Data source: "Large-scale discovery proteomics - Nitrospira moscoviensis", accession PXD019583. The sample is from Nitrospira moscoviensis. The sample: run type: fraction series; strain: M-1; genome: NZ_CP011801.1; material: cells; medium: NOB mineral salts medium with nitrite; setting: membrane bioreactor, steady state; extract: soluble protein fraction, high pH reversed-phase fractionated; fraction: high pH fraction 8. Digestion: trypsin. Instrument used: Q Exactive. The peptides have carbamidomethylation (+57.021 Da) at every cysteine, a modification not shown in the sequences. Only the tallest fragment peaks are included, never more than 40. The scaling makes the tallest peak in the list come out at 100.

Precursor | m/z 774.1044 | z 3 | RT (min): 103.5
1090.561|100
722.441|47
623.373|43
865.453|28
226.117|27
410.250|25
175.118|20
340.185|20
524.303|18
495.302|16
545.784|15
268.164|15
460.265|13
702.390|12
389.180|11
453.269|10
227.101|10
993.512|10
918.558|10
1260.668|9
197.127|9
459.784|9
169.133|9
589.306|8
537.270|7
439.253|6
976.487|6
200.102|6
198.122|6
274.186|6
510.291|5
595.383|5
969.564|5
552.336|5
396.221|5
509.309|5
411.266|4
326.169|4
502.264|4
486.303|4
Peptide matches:
1. VPEIIAVPVAAGLPQYLEWVR: 99%
Modifications: none
Chemical formula: C111H174N26O28
Calculated mass: 2319.2991 Da
Mass error: -3.3 ppm
Intensity explained: 87%
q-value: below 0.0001
Protein match: Divalent-cation tolerance protein CutA (Modular protein) (NITMOv2_4163, A0A0K2GHU8)
Organism: Nitrospira moscoviensis
Observed mass: 2319.291 Da
Stretches of unproven order: V1-P2, P8-V9, G12-L13
Annotation: 1090.56 y8; 722.44 b7; 623.37 b6; 865.45 y6; 226.12 internal PQ; 175.12 y1; 340.19 internal PEI; 524.30 internal PEIIA; 545.78 y8++; 268.16 internal AVP; 460.27 y3; 702.39 y5; 389.18 internal PQY; 453.27 internal PEII; 227.10 internal PE; 993.51 y7; 918.56 b9; 1260.67 y10; 197.13 b2; 169.13 a2; 589.31 y4; 537.27 y8-NH3++; 439.25 b4; 976.49 y7-NH3; 200.10 internal AAG; 198.12 internal PQ-CO; 274.19 y2; 552.34 b5; 396.22 internal GLPQ; 509.31 internal PVAAGL; 326.17 b3; 502.26 internal LPQY